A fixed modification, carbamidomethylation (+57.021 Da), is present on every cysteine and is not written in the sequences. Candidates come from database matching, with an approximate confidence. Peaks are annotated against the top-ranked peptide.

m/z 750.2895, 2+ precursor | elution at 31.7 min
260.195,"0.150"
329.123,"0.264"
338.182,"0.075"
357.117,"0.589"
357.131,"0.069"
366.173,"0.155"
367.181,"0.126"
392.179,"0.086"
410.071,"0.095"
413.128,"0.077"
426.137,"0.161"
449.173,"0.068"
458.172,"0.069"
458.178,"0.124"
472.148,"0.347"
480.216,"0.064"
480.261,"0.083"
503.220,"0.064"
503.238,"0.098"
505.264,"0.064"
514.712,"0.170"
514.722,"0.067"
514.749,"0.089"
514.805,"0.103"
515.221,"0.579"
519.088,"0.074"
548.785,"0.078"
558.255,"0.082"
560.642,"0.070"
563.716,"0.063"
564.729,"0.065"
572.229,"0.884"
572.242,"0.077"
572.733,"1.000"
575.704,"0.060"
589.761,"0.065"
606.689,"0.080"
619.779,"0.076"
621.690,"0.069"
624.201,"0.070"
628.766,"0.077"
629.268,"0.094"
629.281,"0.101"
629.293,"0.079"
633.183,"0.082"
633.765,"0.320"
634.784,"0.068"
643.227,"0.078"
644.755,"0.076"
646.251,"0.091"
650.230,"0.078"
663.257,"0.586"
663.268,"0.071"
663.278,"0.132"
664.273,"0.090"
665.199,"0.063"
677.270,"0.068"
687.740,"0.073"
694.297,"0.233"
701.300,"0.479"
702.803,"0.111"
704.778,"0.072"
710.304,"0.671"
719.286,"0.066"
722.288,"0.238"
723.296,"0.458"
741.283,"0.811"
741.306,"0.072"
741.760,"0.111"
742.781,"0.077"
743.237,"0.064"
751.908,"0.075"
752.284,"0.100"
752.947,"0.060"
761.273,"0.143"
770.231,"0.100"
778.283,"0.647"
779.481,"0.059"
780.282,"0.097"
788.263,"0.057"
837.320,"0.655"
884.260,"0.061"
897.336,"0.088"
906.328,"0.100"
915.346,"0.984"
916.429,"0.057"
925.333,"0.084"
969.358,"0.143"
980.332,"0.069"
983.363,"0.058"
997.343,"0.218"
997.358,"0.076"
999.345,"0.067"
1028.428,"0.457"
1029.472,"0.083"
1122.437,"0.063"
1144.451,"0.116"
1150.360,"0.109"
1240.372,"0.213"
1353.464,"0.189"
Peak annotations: 260.195 y_2 +LK; 503.220 y_3 +Y[+79.9663]; 663.257 y_4 +C; 778.283 y_5 +D; 915.346 y_6 +H; 458.178 y_6²⁺; 1028.428 y_7 +L; 514.722 y_7²⁺; 572.229 y_8²⁺ +D; 628.766 y_9²⁺ +L; 357.117 b_2 +Y[+79.9663]L; 472.148 b_3 +D; 722.288 b_5 +LH; 837.320 b_6 +D; 997.343 b_7 +C; 1240.372 b_8 +Y[+79.9663]; 1353.464 b_9 +L; 897.336 y_6-H2O; 449.173 y_6-H2O²⁺; 563.716 y_8-NH3²⁺; 619.779 y_9-H2O²⁺; 329.123 a_2; 694.297 a_5; 969.358 a_7; 701.300 prec-H3PO4²⁺; 741.283 prec-H2O²⁺; 741.760 prec-NH3²⁺; 572.733 y_8²⁺+i; 629.268 y_9²⁺+i
Peptide: Y[+79.9663]LDLHDCY[+79.9663]LK (prob. 0.99)
Mods: phosphorylation on Y1 and phosphorylation on Y8; Elemental formula: C61H92N14O24P2S; Calculated mass: 1498.5605 Da; Share of listed intensity explained: 56%; Taxon: Homo sapiens; Measured neutral mass: 1498.564 Da; Residues the ladder does not order: none

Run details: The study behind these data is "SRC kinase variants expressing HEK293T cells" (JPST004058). Origin (species): Homo sapiens. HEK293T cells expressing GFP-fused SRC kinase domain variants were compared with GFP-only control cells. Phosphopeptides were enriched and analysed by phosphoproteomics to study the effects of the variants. Proteins were proteolysed with trypsin.